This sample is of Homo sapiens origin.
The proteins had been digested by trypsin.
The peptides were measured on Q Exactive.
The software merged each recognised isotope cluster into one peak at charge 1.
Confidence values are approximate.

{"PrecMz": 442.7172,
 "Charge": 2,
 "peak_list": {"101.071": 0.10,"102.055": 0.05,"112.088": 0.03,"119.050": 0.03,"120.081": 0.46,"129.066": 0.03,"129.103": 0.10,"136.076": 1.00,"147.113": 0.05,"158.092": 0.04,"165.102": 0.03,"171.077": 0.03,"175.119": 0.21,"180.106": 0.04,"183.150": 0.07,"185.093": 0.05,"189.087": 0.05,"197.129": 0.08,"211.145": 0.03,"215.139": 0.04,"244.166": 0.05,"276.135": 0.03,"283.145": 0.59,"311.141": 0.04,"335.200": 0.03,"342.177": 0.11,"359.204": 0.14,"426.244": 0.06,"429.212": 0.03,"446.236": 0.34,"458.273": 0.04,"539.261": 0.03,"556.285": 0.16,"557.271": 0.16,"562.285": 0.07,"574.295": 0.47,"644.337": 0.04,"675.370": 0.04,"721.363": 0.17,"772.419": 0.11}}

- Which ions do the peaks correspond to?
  [(136.076, "imm Y"), (283.145, "a2+"), (574.295, "y5+"), (120.081, "imm F"), (446.236, "y4+"), (175.119, "y1+"), (721.363, "y6+"), (556.285, "y5-H2O+"), (557.271, "y5-NH3+"), (359.204, "y3+"), (342.177, "y3-NH3+"), (101.071, "imm Q"), (185.093, "SP internal"), (311.141, "b2+"), (158.092, "y1-NH3+"), (112.088, "imm R-NH3"), (276.135, "FQ internal"), (429.212, "y4-NH3+")]

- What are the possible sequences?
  {"YFQSPSR": "99%"}

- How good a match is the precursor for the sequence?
  Using the theoretical m/z of 442.7167, one obtains an error of +1.2 ppm.

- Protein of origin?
  Serine/arginine-rich splicing factor 7 (SRSF7, Q16629), residues 189 to 195.